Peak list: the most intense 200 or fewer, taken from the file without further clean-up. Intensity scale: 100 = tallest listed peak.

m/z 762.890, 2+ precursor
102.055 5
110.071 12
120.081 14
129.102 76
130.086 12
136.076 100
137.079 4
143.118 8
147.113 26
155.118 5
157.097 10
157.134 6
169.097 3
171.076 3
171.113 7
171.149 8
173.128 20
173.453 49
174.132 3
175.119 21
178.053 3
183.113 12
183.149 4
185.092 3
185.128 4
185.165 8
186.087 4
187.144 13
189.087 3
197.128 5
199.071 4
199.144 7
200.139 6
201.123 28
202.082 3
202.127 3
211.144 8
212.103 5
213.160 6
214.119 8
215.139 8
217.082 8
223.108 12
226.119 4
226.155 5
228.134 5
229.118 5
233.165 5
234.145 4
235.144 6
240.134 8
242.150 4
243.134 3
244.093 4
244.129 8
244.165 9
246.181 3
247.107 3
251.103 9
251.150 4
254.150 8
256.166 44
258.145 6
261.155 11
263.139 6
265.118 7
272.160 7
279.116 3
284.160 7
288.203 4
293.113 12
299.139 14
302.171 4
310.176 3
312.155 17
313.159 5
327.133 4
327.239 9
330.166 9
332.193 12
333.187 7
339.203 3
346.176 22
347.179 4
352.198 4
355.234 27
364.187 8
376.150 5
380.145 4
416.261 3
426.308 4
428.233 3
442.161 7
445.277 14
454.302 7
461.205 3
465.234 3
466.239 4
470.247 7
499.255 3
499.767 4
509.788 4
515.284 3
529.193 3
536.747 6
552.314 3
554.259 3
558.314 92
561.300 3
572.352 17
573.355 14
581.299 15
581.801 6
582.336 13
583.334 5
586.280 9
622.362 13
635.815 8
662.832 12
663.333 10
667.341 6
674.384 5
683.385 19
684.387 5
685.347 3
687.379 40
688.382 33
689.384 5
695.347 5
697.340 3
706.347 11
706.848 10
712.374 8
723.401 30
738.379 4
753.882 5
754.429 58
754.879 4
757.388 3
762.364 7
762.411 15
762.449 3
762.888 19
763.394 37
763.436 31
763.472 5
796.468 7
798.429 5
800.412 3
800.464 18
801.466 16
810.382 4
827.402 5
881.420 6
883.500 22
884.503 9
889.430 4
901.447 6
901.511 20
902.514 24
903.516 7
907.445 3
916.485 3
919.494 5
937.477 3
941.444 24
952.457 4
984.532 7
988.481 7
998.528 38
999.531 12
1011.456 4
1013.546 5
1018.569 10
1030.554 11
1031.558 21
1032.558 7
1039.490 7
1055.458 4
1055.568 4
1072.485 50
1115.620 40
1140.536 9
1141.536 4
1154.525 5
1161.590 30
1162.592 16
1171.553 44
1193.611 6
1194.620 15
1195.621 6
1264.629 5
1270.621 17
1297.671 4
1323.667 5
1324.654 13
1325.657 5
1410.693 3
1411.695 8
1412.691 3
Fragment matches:
136.08: immonium Y
129.10: y1-H2O
998.53: y9
1161.59: y10
201.12: b2
147.11: y1
883.50: y8
346.18: b3-H2O
173.13: a2
762.89: p²⁺
683.39: y6
1162.59: y10 isotope
581.30: y10²⁺
445.28: y4
1324.65: y11
582.34: y5
110.07: immonium H
999.53: y9 isotope
332.19: y3
130.09: y1-NH3
183.11: b2-H2O
662.83: y11²⁺
261.16: y2
706.35: y12²⁺
663.33: y11²⁺ isotope
706.85: y12²⁺ isotope
884.50: y8 isotope
1411.70: y12
364.19: b3
244.13: y2-NH3
442.16: YYD internal
796.47: y7
284.16: SLT-H2O internal
333.19: y6-H2O²⁺
581.80: y10²⁺ isotope
753.88: p-H2O²⁺
684.39: y6 isotope
1325.66: y11 isotope
1264.63: b11
137.08: immonium Y isotope
499.77: y9²⁺
347.18: b3-H2O isotope
352.20: LTH internal
302.17: SLT internal
529.19: SYYD internal
697.34: y12-H2O²⁺
1412.69: y12 isotope
202.13: b2 isotope
174.13: a2 isotope
Plausible peptides:
1) LSYYDSLTHLANK, 99%
Modifications: none; Explained intensity: 32%; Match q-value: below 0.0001; From protein: Diguanylate cyclase (SMUL_1972, A0AA86E2Y4); Location: 434-446; Precursor neutral mass: 1523.765 Da; Stretches of unproven order: none

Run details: Species listed for the study: Sulfurospirillum multivorans and Sulfurospirillum cavolei NBRC 109482. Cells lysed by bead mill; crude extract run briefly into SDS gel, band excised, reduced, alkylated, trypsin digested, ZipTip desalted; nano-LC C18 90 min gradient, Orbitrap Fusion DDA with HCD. The protease used was trypsin. MS instrument: Orbitrap Fusion | fragmentation: HCD.